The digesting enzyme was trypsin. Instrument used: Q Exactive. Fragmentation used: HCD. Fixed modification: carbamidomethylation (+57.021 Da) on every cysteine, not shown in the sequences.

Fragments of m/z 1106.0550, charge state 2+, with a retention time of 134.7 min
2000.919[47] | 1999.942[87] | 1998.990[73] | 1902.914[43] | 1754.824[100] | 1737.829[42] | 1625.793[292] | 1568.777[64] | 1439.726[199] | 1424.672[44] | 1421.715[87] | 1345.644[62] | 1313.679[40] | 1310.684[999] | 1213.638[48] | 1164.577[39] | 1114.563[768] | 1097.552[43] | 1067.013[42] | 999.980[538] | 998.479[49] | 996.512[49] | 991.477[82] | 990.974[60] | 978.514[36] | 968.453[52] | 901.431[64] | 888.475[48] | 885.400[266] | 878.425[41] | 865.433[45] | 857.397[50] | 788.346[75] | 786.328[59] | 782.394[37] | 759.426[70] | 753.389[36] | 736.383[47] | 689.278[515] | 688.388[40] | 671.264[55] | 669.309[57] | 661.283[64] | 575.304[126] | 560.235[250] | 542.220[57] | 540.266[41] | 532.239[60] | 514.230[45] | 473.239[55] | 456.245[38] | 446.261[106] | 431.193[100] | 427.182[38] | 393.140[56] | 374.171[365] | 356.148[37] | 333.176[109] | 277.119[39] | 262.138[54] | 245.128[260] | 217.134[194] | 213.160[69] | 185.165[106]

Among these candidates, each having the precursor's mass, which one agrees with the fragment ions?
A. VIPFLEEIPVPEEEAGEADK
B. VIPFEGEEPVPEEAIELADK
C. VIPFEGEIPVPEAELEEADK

VIPFEGEEPVPEEAIELADK, labeled B.

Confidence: very high, 99%
Ions assigned: 262.138 -> y2 | 333.176 -> y3 | 446.261 -> y4 | 575.304 -> y5 | 688.388 -> y6 | 759.426 -> y7 | 888.475 -> y8 | 1114.563 -> y10 | 1213.638 -> y11 | 1310.684 -> y12 | 1439.726 -> y13 | 1568.777 -> y14 | 1625.793 -> y15 | 1754.824 -> y16 | 999.980 -> y18(2+) | 213.160 -> b2 | 901.431 -> b8 | 998.479 -> b9 | 1097.552 -> b10 | 1421.715 -> y13-18 | 990.974 -> y18-18(2+) | 991.477 -> y18-17(2+) | 185.165 -> a2 | 217.134 -> PF-28 internal | 245.128 -> PF internal | 277.119 -> FE internal | 356.148 -> EEP internal | 374.171 -> PFE internal | 427.182 -> PEEA internal | 431.193 -> PFEG internal | 540.266 -> PEEAI internal | 560.235 -> PFEGE internal | 669.309 -> PEEAIE internal | 689.278 -> PFEGEE internal